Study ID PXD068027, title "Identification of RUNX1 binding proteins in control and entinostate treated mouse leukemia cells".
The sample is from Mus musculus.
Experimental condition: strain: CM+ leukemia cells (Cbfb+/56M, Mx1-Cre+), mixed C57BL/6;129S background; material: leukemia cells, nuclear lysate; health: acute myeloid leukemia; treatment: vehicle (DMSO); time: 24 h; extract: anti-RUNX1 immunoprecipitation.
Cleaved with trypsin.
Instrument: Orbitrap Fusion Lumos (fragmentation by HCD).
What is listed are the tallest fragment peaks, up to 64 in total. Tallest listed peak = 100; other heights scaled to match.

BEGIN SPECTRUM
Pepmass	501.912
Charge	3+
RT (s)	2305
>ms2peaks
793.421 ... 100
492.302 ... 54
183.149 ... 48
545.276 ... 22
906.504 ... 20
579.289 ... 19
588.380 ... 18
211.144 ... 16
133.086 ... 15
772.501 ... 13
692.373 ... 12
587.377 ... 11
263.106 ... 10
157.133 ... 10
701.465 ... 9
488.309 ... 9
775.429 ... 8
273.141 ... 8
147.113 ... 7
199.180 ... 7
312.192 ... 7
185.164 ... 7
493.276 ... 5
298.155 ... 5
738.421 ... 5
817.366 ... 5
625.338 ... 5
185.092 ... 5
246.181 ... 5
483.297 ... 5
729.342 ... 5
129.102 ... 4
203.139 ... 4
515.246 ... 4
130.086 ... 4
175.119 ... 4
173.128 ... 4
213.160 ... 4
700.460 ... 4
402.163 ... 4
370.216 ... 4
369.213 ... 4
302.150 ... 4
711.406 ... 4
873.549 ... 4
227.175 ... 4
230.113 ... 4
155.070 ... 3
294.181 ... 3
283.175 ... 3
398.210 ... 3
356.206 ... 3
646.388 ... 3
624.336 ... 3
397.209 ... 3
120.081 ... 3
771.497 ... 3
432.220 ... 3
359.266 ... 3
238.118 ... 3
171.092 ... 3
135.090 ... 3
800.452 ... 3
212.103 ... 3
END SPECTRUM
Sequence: SGDAAIVDMVPGKPM(ox)
Confidence: 0.40
Ion assignments: y2 at 263.106, y5++ at 273.141, b5 at 402.163, b6 at 515.246, y5 at 545.276, b8 at 729.342